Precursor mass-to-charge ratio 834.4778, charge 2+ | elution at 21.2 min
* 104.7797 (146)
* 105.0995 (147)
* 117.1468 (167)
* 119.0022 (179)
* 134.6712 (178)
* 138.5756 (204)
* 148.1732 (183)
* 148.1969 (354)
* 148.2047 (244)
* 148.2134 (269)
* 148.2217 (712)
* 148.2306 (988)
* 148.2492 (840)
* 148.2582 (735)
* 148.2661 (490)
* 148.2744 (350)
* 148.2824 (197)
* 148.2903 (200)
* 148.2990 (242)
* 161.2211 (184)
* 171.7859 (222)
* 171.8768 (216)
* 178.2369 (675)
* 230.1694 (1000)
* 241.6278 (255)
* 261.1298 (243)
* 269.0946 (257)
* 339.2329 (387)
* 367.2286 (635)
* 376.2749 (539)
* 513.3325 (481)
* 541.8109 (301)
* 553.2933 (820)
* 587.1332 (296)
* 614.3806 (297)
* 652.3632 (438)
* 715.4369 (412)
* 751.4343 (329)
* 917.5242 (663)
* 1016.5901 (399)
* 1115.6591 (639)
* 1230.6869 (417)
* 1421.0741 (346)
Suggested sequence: [+229.1629]-HADVVTTTTHK[+229.1629] [99%]
Modified residues: a TMT 6/10/11-plex tag on the N-terminus and a TMT 6/10/11-plex tag on K11
Molecular formula: C67[13C]8H124N18[15N]2O22
Monoisotopic mass: 1666.9408 Da
Precursor error: +0.1 ppm
Intensity explained: 43%
Backbone bonds with an ion: 9 of 10
Precursor neutral mass: 1666.941 Da
Order not fixed by the main ion series: none
Peak annotations: 230.1694: cleaved tag, 553.2933: b3, 917.5242: y6, 1115.6591: y8, 367.2286: b1, 376.2749: y1, 513.3325: y2, 652.3632: b4, 1230.6869: y9, 715.4369: y4, 1016.5901: y7, 339.2329: a1, 751.4343: b5, 614.3806: y3

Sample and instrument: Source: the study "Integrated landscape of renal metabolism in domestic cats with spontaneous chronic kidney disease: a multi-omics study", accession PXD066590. The sample was prepared from Felis catus. Experimental condition: material: kidney cortex. The enzyme used for digestion was trypsin. Instrument: Orbitrap Fusion Lumos.